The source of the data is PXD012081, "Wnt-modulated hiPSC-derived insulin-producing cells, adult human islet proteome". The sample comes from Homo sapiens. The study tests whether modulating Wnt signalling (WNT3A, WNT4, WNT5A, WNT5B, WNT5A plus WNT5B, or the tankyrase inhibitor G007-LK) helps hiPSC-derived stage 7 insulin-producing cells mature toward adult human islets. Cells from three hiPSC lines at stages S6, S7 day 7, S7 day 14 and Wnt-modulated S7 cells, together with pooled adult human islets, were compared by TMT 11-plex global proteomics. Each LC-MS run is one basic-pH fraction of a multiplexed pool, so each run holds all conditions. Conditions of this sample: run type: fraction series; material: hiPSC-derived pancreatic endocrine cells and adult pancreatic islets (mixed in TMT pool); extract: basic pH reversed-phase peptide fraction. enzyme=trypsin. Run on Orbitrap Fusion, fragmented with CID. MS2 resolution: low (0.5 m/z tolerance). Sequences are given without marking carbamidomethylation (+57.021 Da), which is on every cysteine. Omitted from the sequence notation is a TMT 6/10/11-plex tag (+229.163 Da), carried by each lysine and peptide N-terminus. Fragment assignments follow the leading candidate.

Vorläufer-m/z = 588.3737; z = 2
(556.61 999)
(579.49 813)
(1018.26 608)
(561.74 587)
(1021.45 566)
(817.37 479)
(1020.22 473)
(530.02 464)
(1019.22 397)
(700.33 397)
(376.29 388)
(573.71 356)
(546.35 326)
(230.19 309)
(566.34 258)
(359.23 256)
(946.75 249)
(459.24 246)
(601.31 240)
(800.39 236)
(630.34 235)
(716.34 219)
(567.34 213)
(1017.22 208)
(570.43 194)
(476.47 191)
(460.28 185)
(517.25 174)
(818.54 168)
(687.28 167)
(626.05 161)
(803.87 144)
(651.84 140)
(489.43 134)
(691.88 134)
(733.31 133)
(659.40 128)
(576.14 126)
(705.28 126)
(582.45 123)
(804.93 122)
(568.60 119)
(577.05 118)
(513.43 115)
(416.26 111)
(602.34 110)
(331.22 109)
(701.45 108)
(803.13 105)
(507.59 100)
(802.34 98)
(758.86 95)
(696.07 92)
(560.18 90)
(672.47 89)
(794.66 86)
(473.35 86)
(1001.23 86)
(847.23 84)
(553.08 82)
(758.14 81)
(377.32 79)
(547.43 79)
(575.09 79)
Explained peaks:
* 376.29 = y1
* 489.43 = y2
* 546.35 = y3
* 659.40 = y4
* 716.34 = y5
* 817.37 = y6
* 359.23 = b1
* 460.28 = b2
* 517.25 = b3
* 630.34 = b4
* 687.28 = b5
* 800.39 = b6
* 331.22 = a1
* 579.49 = parent-H2O²⁺
* 377.32 = y1 13C
* 547.43 = y3 13C
* 818.54 = y6 13C
Call: ETGLGLK
Estimated confidence: very strong
Mods: only the fixed ones; Mass error: +0.1 ppm; Backbone bonds with an ion: 6 of 6; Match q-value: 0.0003; Order taken from the database: none